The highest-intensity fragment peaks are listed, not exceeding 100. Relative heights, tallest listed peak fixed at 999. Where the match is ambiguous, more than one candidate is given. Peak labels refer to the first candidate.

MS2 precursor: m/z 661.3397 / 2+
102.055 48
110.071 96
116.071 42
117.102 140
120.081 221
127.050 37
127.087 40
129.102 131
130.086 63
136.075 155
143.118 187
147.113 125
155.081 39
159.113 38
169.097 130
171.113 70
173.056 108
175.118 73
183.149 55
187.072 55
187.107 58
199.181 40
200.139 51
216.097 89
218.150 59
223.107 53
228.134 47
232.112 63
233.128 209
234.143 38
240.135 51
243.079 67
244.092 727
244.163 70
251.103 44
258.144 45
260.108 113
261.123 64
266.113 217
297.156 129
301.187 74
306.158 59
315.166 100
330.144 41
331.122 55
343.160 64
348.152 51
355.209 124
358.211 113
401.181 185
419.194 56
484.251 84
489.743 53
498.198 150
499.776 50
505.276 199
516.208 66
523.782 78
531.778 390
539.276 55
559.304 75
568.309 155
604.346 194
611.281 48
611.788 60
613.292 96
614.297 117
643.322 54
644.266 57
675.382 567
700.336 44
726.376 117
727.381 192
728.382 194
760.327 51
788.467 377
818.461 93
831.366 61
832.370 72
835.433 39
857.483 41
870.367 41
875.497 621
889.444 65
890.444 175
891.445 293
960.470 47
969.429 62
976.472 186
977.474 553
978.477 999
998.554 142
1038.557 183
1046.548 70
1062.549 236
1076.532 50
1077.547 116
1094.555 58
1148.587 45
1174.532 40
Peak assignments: 875.497 (y9) | 675.382 (y7) | 788.467 (y8) | 120.081 (imm F) | 266.113 (b3-H2O) | 505.276 (y5) | 604.346 (y6) | 1038.557 (y10) | 136.075 (imm Y) | 568.309 (y11++) | 129.102 (y1-H2O) | 147.113 (y1) | 358.211 (y4) | 559.304 (y11-H2O++) | 301.187 (y3) | 244.163 (y2) | 516.208 (b5-H2O) | 130.086 (y1-NH3) | 187.072 (b2) | 102.055 (a1) | 700.336 (b7-H2O) | 857.483 (y9-H2O)
Putative peptide: EGPYSLAVFGGPK
Est. probability: 99%
Elemental formula: C62H92N14O18
Mass error: -5.0 ppm
Intensity explained: 30%
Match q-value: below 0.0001
Stretches of unproven order: E1-G2

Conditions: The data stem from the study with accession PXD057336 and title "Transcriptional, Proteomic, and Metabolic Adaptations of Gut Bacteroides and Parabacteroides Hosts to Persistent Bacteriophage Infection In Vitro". Cleavage enzyme: trypsin. Acquisition details: instrument Orbitrap Exploris 480, fragmentation HCD.